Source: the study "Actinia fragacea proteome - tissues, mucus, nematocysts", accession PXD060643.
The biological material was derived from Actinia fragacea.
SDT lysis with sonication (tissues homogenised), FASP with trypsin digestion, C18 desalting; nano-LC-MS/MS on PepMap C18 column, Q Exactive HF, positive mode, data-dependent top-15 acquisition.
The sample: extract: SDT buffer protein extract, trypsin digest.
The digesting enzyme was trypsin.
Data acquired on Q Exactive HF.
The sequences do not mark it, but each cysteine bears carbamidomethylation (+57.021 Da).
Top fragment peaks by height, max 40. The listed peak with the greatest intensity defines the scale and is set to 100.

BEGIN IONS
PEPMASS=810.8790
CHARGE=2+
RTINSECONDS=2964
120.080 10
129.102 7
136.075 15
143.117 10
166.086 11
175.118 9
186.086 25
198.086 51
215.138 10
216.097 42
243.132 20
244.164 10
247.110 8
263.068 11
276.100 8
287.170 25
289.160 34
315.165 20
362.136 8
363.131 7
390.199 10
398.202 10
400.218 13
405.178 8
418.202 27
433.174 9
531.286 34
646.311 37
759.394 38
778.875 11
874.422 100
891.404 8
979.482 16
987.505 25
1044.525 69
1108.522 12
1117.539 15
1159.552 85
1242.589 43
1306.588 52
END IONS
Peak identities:
- y1 +R, 175.118
- y3 +GG, 289.160
- y4 +E, 418.202
- y5 +I, 531.286
- y6 +D, 646.311
- y7 +L, 759.394
- y8 +D, 874.422
- y9 +I, 987.505
- y10 +G, 1044.525
- y11 +D, 1159.552
- y12 +M[Oxidation], 1306.588
- b3 +GSA, 216.097
- b4 +V, 315.165
- y12-CH4SO, 1242.589
- b3-H2O, 198.086
- b5-CH4SO, 398.202
- a4, 287.170
- precursor-CH4SO++, 778.875
- int(IE-CO), 215.138
- int(IE), 243.132
- int(VM[Oxidation]), 247.110
- int(M[Oxidation]D), 263.068
- int(VM[Oxidation]D), 362.136
- int(SAVM[Oxidation]), 405.178
- int(AVM[Oxidation]D), 433.174
Best match: GSAVM[Oxidation]DGIDLDIEGGR 0.99
Modifications: oxidation on M5; Chemical formula: C65H109N19O27S; Calculated monoisotopic mass: 1619.7461 Da; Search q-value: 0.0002; Protein match: chitinase (LOC116307000, A0A6P8J0J2); Position in protein: 166-181; Observed mass: 1619.743 Da; Termini: one end was not made by the enzyme; Order not shown by the fragments: G1-A3